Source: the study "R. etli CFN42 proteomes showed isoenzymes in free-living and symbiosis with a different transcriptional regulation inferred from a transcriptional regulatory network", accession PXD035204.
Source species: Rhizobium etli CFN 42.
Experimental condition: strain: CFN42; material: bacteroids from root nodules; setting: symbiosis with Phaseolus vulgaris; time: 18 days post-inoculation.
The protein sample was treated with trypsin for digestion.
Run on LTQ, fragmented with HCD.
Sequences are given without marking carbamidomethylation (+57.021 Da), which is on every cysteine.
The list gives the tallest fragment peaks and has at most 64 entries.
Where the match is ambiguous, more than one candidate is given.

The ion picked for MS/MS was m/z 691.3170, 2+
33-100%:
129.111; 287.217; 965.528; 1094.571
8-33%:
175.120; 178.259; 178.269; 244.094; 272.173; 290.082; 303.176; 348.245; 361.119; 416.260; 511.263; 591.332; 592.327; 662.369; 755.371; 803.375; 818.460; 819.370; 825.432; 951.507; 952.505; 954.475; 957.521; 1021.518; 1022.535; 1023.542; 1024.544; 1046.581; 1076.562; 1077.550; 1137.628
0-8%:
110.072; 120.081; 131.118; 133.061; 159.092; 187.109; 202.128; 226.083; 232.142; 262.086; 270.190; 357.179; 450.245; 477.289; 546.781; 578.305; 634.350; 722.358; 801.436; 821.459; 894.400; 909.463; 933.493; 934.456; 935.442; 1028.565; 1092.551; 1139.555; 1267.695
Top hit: CEAPAM[+15.9949]FSSIPR (prob. 0.90)
Modified residues: oxidation on M6 | Chemical formula: C58H92N16O19S2 | Matched intensity: 13% | Bond coverage: 4 of 11 | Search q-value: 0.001 | From protein: Cytochrome P450 monooxygenase protein (RHE_PD00251, Q8KLD8) | Protein positions: 297-308 | Precursor neutral mass: 1380.619 Da | Residues the ladder does not order: C1-E2, P4-I10
Labelled peaks:
* 120.08 = imm. F
* 175.12 = y1+
* 262.09 = a2+
* 272.17 = y2+
* 290.08 = b2+
* 361.12 = b3+
* 511.26 = y9++
* 546.78 = y10++
* 957.52 = y9-CH4SO+
* 1021.52 = y9+
* 1092.55 = y10+
Further peaks fit a co-eluting peptide: ENGQEYATLAMR, 2+, precursor 691.82. Ions: b2+ 244.09, y5+ 591.33, y6+ 662.37, y7+ 825.43, y8+ 954.48, y10+ 1139.56